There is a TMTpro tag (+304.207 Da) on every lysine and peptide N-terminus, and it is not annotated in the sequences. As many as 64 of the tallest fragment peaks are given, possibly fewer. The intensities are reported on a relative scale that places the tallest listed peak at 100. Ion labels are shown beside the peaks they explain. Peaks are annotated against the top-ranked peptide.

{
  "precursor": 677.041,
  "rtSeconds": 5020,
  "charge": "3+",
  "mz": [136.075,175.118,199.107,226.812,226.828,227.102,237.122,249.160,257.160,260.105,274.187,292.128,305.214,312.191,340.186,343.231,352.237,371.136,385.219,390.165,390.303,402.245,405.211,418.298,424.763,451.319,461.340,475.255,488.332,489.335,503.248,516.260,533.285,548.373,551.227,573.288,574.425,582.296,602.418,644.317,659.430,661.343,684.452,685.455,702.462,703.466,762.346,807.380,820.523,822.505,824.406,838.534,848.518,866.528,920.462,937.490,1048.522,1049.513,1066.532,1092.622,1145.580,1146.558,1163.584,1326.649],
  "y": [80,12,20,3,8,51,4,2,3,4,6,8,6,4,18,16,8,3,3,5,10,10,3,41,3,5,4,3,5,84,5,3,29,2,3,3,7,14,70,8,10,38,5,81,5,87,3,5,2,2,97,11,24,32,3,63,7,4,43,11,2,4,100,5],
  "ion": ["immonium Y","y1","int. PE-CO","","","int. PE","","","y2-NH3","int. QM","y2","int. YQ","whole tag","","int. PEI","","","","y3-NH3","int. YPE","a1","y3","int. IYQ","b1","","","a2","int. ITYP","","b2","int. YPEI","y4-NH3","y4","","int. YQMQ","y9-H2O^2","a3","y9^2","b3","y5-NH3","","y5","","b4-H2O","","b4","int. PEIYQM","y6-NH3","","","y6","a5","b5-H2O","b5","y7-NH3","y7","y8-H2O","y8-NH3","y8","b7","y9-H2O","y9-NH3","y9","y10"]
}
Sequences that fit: {"LAITYPEIYQMQVR": 0.99}
Modifications: only the fixed ones | Calculated monoisotopic mass: 2028.1039 Da | Cleavages seen: 13 of 13 | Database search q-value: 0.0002 | Protein match: Pyruvate, phosphate dikinase (ppdK, Q6MNT6) | Residues: 696-709 | Neutral mass: 2028.101 Da | Order not shown by the fragments: none

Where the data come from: The sample analysed here came from Bdellovibrio bacteriovorus HD100. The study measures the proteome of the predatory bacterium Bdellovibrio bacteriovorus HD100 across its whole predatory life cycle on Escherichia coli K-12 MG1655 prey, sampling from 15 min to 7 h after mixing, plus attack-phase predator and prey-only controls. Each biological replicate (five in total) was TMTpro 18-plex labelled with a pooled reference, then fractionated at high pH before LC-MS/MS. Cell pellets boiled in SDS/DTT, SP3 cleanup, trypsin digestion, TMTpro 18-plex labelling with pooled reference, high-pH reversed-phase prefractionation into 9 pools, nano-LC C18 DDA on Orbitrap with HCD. Sample details: strain: HD100 and K-12 MG1655; material: cell pellet; genotype: wild type; medium: Ca/HEPES buffer. The proteins were cleaved with trypsin. Acquisition was done on Orbitrap Fusion Lumos.